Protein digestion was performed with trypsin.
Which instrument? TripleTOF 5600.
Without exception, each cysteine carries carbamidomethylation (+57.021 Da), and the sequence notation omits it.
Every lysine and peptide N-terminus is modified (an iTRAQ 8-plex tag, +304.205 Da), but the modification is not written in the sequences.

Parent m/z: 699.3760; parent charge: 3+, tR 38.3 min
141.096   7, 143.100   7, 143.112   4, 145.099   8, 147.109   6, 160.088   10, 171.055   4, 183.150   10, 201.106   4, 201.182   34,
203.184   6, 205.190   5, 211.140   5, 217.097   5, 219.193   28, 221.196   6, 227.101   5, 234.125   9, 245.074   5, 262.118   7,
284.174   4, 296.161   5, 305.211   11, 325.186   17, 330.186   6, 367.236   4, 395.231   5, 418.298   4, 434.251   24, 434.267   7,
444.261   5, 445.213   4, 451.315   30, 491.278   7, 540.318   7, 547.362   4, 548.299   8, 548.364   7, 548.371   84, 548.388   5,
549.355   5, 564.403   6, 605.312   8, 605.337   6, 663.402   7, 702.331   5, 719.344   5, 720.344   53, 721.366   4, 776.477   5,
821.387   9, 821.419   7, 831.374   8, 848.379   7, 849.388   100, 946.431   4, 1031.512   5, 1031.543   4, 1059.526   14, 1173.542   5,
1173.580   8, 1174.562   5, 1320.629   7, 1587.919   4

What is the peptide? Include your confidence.
EGGGDEPLNFLDPK (almost certain, 99%)

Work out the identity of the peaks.
451.32 y1, 548.37 y2, 663.40 y3, 776.48 y4, 434.25 b1, 491.28 b2, 548.30 b3, 605.31 b4, 720.34 b5, 849.39 b6, 946.43 b7, 1059.53 b8, 1173.58 b9, 1320.63 b10, 702.33 b5-H2O, 831.37 b6-H2O, 821.39 a6, 227.10 EP internal, 234.13 NF-CO internal, 245.07 DE internal, 262.12 NF internal, 325.19 PLN internal, 305.21 cleaved tag

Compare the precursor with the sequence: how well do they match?
+0.7 ppm, based on a calculated m/z of 699.3755.

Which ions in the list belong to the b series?
b1, b2, b3, b4, b5, b6, b7, b8, b9 and b10.

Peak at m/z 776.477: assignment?
mz=776.477; ion=y4; description=the last 4 residues (LDPK), charge 1+

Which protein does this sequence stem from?
RRP12-like protein (Rrp12, Q6P5B0), residues 1110 to 1123.